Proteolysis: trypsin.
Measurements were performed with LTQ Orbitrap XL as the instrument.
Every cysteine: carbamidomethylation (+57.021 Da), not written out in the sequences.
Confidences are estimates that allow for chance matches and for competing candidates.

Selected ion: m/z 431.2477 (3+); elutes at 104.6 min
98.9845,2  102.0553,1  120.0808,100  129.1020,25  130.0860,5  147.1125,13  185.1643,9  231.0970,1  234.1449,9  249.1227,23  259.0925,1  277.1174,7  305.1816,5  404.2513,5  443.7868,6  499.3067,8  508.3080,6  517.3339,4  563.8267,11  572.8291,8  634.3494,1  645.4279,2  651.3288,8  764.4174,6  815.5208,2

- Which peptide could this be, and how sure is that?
  FEEAGLKIVASK (0.99)

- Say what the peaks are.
  m/z 102.0553: immonium E
m/z 120.0808: immonium F
m/z 129.1020: y1-H2O+
m/z 130.0860: y1-NH3+
m/z 147.1125: y1+
m/z 231.0970: EE-CO internal
m/z 234.1449: y2+
m/z 249.1227: a2+
m/z 259.0925: EE internal
m/z 277.1174: b2+
m/z 305.1816: y3+
m/z 404.2513: y4+
m/z 443.7868: y9++
m/z 499.3067: y10-H2O++
m/z 508.3080: y10++
m/z 517.3339: y5+
m/z 563.8267: y11-H2O++
m/z 572.8291: y11++
m/z 645.4279: y6+
m/z 815.5208: y8+

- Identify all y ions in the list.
  y1, y2, y3, y4, y5, y6, y8, y9, y10 and y11.

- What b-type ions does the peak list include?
  b2.